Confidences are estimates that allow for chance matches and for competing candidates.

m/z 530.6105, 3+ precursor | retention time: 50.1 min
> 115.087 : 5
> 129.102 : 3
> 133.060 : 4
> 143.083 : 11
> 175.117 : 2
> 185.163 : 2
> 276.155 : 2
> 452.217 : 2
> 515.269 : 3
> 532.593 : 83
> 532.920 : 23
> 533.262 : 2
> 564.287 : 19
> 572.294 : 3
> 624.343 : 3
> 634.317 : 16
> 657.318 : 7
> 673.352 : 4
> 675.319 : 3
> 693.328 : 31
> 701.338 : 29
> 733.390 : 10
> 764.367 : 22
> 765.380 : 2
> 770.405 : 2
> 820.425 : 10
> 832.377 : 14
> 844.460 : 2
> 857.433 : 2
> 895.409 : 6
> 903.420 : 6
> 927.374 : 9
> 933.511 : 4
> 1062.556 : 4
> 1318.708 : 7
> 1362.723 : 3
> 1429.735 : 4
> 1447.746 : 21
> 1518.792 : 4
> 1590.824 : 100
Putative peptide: AAEAGKEISVC(cam)VVEK [near certain]
Formula: C67H116N18O24S; Calculated monoisotopic mass: 1588.8131 Da; Explained intensity: 24%; Measured neutral mass: 1588.810 Da
Fragment assignments: y2 (276.16) | y5 (634.32) | y6 (733.39) | y7 (820.43) | y8 (933.51) | y9 (1062.56) | y11 2+ (624.34) | y12 (1318.71) | y13 (1447.75) | y14 (1518.79) | b2 (143.08) | b7 (657.32) | b8 (770.41) | b9 (857.43) | y1-H2O (129.10) | y13-H2O (1429.74) | a2 (115.09)

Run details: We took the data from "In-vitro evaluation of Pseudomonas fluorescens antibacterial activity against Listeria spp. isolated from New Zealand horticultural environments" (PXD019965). The sample was sourced from Pseudomonas fluorescens. Proteins were cut into peptides with trypsin. Instrument of acquisition: TripleTOF 6600.